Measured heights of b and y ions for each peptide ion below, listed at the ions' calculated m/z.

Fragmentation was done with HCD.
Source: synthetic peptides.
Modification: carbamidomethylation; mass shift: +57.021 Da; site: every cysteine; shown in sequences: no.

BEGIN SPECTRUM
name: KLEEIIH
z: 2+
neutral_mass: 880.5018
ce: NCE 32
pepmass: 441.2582
peak_mz    RA         ion
================================
156.077    100        y1
242.186    5          b2
269.161    27         y2
382.245    6          y3
500.271    4          b4
511.287    4          y4
613.356    9          b5
640.330    20         y5
726.440    5          b6
753.414    19         y6
END SPECTRUM

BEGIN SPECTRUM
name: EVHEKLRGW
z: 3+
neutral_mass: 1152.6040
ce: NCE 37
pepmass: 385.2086
peak_mz    RA         ion
================================
205.097    16         y1
229.118    1          b2
248.114    5          b4^2
262.119    17         y2
330.203    4          y5^2
366.177    11         b3
394.724    2          y6^2
418.220    69         y3
446.754    2          b7^2
463.254    53         y7^2
475.264    22         b8^2
512.788    2          y8^2
531.304    100        y4
659.399    65         y5
788.441    66         y6
925.500    1          y7
END SPECTRUM

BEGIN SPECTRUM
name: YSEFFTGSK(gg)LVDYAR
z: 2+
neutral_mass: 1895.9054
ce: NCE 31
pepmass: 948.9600
peak_mz    RA         ion
================================
175.119    16         y1
246.156    12         y2
251.103    20         b2
380.145    41         b3
409.219    57         y3
524.246    49         y4
527.214    21         b4
533.288    3          y8^2
561.799    4          y9^2
612.323    12         y10^2
623.315    33         y5
674.282    4          b5
685.857    13         y11^2
736.399    37         y6
759.391    13         y12^2
775.330    4          b6
823.912    6          y13^2
867.428    5          y14^2
978.537    21         y7
1065.569   26         y8
1122.590   100        y9
1161.521   2          b9
1223.638   99         y10
1370.706   51         y11
1373.674   2          b11
1488.701   2          b12
1517.775   13         y12
1646.817   2          y13
END SPECTRUM

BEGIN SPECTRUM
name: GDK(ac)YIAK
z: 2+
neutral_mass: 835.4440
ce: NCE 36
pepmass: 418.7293
peak_mz    RA         ion
================================
147.113    69         y1
173.056    13         b2
218.150    100        y2
331.234    29         y3
332.705    4          y5^2
343.161    61         b3
494.297    31         y4
506.225    4          b4
664.403    11         y5
END SPECTRUM

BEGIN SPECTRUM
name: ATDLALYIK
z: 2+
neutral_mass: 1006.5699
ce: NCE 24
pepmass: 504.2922
peak_mz    RA         ion
================================
147.113    10         y1
173.092    34         b2
260.197    9          y2
288.119    20         b3
401.203    11         b4
418.250    2          y7^2
423.260    15         y3
468.774    12         y8^2
472.240    8          b5
536.344    19         y4
585.324    4          b6
607.381    44         y5
720.465    25         y6
748.388    5          b7
835.492    100        y7
861.472    3          b8
936.540    8          y8
END SPECTRUM

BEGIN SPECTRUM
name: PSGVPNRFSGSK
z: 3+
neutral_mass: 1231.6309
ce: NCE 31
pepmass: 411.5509
peak_mz    RA         ion
================================
147.113    13         y1
185.092    9          b2
234.145    5          y2
242.114    10         b3
291.166    4          y3
341.182    5          b4
378.198    3          y4
446.735    100        y8^2
496.270    7          y9^2
524.780    12         y10^2
568.296    54         y11^2
681.368    1          y6
795.411    5          y7
892.464    67         y8
991.532    1          y9
END SPECTRUM

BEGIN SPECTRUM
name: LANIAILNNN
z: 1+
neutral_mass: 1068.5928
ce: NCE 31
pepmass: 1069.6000
peak_mz    RA         ion
================================
133.061    12         y1
185.128    28         b2
299.171    92         b3
412.255    56         b4
474.231    25         y4
483.293    100        b5
596.377    46         b6
END SPECTRUM

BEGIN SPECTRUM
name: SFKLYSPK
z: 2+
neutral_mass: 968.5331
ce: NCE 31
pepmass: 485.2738
peak_mz    RA         ion
================================
147.113    13         y1
235.108    17         b2
244.166    72         y2
331.198    37         y3
363.203    5          b3
368.224    42         y6^2
441.758    18         y7^2
476.287    24         b4
494.261    42         y4
607.345    100        y5
639.350    8          b5
726.382    13         b6
735.440    98         y6
882.508    4          y7
END SPECTRUM

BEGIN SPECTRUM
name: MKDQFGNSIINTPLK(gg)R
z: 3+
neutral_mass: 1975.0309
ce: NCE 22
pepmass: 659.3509
peak_mz    RA         ion
================================
175.119    7          y1
260.143    6          b2
314.200    22         y4^2
364.724    8          y5^2
375.170    2          b3
417.257    2          y2
421.746    9          y6^2
454.700    6          b8^2
478.288    22         y7^2
503.228    6          b4
511.242    15         b9^2
530.341    3          y3
534.830    2          y8^2
567.784    13         b10^2
624.806    13         b11^2
627.394    100        y4
663.878    9          y11^2
675.330    32         b12^2
728.441    29         y5
737.412    5          y12^2
801.442    2          y13^2
821.361    4          b7
842.484    75         y6
858.955    14         y14^2
901.467    6          b15^2
908.393    17         b8
923.003    2          y15^2
955.568    32         y7
1021.477   41         b9
1134.561   15         b10
1248.604   4          b11
1349.652   6          b12
END SPECTRUM

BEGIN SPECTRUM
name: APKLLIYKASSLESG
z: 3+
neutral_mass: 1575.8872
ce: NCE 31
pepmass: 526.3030
peak_mz    RA         ion
================================
163.071    100        y2
169.097    2          b2
292.114    2          y3
297.192    1          b3
400.257    1          b7^2
410.276    9          b4
523.360    32         b5
543.340    3          b10^2
586.856    11         b11^2
636.444    26         b6
640.858    4          y12^2
643.398    11         b12^2
707.919    15         b13^2
751.435    4          b14^2
778.394    2          y8
799.508    14         b7
927.603    3          b8
941.457    2          y9
998.640    2          b9
END SPECTRUM

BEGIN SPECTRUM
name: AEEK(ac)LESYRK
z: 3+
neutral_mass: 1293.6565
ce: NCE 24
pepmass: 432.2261
peak_mz    RA         ion
================================
147.113    1          y1
201.087    24         b2
277.158    5          y4^2
303.214    1          y2
341.680    2          y5^2
398.222    6          y6^2
466.277    2          y3
483.274    20         y7^2
500.235    3          b4
547.796    100        y8^2
553.309    14         y4
612.317    46         y9^2
613.319    3          b5
682.352    13         y5
795.436    12         y6
END SPECTRUM

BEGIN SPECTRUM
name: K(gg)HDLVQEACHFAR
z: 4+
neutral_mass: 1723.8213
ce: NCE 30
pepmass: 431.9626
peak_mz    RA         ion
================================
175.119    36         y1
246.156    42         y2
248.119    10         b3^2
265.645    42         y4^2
304.661    14         b4^2
345.661    43         y5^2
380.204    11         b2
381.179    76         y6^2
393.224    95         y3
445.701    50         y7^2
494.902    76         y12^3
495.231    47         b3
509.730    55         y8^2
530.283    100        y4
559.264    31         y9^2
608.315    23         b4
615.806    9          y10^2
673.320    25         y11^2
690.314    75         y5
707.383    11         b5
741.849    30         y12^2
761.351    68         y6
890.394    50         y7
1018.452   27         y8
1117.521   11         y9
END SPECTRUM

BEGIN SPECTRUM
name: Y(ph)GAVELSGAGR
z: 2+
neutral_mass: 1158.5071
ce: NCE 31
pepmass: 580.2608
peak_mz    RA         ion
================================
175.119    3          y1
232.140    6          y2
301.058    54         b2
303.178    3          y3
360.199    20         y4
372.096    61         b3
394.717    1          y8^2
447.231    51         y5
471.164    8          b4
560.315    53         y6
600.207    5          b5
689.358    100        y7
713.291    1          b6
788.426    40         y8
859.463    6          y9
916.485    4          y10
END SPECTRUM